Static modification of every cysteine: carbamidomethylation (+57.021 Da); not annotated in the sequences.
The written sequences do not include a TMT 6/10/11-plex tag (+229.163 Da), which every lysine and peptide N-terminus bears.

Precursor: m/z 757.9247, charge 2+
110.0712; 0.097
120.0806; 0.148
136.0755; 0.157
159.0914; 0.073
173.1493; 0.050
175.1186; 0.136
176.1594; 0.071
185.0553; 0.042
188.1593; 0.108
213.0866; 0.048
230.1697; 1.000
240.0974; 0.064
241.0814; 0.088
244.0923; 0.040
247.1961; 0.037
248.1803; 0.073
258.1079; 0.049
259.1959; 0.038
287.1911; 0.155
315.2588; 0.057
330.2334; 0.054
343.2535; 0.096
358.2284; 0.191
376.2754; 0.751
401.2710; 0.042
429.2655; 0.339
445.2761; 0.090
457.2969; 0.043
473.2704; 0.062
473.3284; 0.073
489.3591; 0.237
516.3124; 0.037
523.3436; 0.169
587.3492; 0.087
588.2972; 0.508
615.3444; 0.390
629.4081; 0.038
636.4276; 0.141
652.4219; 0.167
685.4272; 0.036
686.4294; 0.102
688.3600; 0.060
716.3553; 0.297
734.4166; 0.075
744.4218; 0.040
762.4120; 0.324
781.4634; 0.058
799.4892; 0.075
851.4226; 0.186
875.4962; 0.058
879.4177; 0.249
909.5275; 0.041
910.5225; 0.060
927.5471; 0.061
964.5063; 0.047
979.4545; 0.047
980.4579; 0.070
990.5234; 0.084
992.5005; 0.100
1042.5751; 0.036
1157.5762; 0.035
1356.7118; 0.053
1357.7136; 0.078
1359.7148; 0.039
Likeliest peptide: GWDQYLFK
Confidence: 99%
Formula: C68[13C]8H109N13[15N]2O17 | Monoisotopic mass: 1513.8335 Da | Mass error: +0.9 ppm | Share of listed intensity explained: 53% | Backbone bonds with an ion: 7 of 7 | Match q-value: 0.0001 | Neutral mass: 1513.835 Da
Ions assigned: 376.28 = y1+, 523.34 = y2+, 636.43 = y3+, 799.49 = y4+, 927.55 = y5+, 1042.58 = y6+, 287.19 = b1+, 473.27 = b2+, 588.30 = b3+, 716.36 = b4+, 879.42 = b5+, 992.50 = b6+, 910.52 = y5-NH3+, 259.20 = a1+, 445.28 = a2+, 688.36 = a4+, 851.42 = a5+, 964.51 = a6+, 120.08 = F immonium, 136.08 = Y immonium, 159.09 = W immonium, 230.17 = tag ion
Probable co-eluting peptide: QAWFIDNEEQEYIK (3+), giving 429.27 = b2+, 489.36 = y2+, 615.34 = b3+, 652.42 = y3+, 762.41 = b4+, 781.46 = y4+, 875.50 = b5+, 909.53 = y5+, 990.52 = b6+

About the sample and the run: Species: Sus scrofa domesticus. Sample conditions: material: lung tissue; tmt mix: control and hydrogen sulfide inhalation lung samples; fraction: fraction 4. Proteins were proteolysed with trypsin. The instrument was Orbitrap Fusion Lumos, and the fragmentation method was HCD.